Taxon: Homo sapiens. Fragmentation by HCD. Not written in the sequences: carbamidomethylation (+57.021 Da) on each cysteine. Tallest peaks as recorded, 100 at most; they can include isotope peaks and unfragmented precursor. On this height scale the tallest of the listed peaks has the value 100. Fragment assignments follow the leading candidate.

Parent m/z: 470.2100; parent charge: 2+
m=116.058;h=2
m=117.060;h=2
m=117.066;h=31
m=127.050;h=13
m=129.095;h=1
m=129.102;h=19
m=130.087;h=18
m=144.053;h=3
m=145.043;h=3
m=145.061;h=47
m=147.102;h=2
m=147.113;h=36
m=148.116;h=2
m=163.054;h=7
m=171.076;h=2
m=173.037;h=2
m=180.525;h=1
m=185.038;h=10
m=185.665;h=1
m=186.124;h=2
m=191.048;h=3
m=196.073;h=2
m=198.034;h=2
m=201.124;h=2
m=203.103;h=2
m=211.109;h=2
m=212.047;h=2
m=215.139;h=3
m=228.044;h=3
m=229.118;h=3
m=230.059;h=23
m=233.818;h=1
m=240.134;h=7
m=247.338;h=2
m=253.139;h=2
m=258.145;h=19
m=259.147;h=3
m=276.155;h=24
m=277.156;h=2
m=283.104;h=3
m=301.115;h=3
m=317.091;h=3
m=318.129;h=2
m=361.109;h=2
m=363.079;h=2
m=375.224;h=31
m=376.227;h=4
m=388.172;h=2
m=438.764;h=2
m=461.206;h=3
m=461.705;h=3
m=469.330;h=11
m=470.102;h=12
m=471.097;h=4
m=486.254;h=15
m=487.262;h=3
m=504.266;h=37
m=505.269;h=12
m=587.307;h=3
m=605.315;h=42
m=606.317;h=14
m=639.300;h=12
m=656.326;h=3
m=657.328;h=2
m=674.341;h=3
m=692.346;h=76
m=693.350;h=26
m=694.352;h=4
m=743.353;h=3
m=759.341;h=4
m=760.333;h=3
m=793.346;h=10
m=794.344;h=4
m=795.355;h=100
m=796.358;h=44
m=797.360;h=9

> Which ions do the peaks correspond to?
mz,ion
129.102,y1-H2O
130.087,y1-NH3
147.113,y1
148.116,y1 M+1
201.124,internal-EV-CO
211.109,internal-EV-H2O
229.118,internal-EV
230.059,b2-H2O
258.145,y2-H2O
259.147,y2-H2O M+1
276.155,y2
277.156,y2 M+1
317.091,b3-H2O
318.129,internal-STE
375.224,y3
376.227,y3 M+1
461.206,p-H2O^2
461.705,p-H2O^2 M+1
486.254,y4-H2O
487.262,y4-H2O M+1
504.266,y4
505.269,y4 M+1
587.307,y5-H2O
605.315,y5
606.317,y5 M+1
674.341,y6-H2O
692.346,y6
693.350,y6 M+1
694.352,y6 M+2

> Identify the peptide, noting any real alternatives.
SCSTEVEK - firm, 99%